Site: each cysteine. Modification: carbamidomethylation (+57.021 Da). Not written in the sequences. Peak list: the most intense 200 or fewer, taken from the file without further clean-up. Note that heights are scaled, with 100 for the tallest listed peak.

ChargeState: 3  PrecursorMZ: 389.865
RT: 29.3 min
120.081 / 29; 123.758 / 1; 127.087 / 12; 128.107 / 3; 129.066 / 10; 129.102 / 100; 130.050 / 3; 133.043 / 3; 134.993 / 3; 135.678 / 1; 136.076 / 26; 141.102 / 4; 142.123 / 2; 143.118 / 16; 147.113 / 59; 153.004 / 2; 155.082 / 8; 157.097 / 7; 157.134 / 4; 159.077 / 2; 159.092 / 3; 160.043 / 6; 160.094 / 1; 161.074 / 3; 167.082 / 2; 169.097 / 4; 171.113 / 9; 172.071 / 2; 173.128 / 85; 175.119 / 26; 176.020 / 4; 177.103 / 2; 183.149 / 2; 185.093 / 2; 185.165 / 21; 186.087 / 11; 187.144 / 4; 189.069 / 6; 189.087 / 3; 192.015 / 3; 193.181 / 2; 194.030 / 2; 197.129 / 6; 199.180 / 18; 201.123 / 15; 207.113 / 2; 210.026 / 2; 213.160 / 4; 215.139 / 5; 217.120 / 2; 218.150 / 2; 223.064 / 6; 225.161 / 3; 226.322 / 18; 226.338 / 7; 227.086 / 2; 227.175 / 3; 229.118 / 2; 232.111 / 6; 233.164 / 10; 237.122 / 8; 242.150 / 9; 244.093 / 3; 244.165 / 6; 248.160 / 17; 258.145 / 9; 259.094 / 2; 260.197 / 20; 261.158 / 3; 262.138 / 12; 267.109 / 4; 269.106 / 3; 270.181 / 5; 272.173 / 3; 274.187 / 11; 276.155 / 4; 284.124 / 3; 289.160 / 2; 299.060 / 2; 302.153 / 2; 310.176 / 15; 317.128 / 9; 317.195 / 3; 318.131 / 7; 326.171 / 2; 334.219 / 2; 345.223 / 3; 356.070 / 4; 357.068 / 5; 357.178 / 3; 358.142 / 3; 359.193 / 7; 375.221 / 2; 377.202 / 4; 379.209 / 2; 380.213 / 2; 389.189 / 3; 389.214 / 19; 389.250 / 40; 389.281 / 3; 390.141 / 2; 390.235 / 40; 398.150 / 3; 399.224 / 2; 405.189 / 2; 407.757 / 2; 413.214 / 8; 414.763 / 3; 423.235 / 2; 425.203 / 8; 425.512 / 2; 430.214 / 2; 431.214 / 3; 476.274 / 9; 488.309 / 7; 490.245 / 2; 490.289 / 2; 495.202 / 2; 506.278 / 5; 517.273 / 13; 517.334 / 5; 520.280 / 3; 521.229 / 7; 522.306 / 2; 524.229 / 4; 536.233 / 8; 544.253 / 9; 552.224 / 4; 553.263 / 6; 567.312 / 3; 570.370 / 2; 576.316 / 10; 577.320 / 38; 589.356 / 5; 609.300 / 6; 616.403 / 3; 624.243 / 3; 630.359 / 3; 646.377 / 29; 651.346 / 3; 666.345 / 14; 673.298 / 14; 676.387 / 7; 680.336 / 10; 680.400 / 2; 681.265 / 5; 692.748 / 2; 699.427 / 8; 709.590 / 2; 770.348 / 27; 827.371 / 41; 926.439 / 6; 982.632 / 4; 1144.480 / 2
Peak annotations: y1 +K = 147.113; y2 +E = 276.155; y3 +H = 413.214; y3^2 = 207.113; y4 +M = 544.253; y5 +E = 673.298; y6 +P = 770.348; y7 +G = 827.371; y8 +V = 926.439; b2 +AG = 129.066; b3 +L = 242.150; y1-H2O = 129.102; y2-H2O = 258.145
Matches: {"AGLVGPEMHEK": "99%"}
PTMs: none | Theoretical neutral mass: 1166.5754 Da | Matched intensity: 23% | Measured neutral mass: 1166.573 Da | Residues the ladder does not order: A1-G2
Looks chimeric with: MGLVETK (2+, m/z 389.21): b2 = 189.069; y2 = 248.160; b3 = 302.153; y3 = 377.202; y4 = 476.274; y5 = 589.356; y6 = 646.377

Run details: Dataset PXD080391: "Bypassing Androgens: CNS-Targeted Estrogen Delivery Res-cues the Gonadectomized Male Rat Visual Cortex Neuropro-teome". Source species: Rattus norvegicus. Conditions of this sample: strain: Brown Norway; material: visual cortex; treatment: orchiectomy. Protease used: trypsin. Recorded on Orbitrap Exploris 480.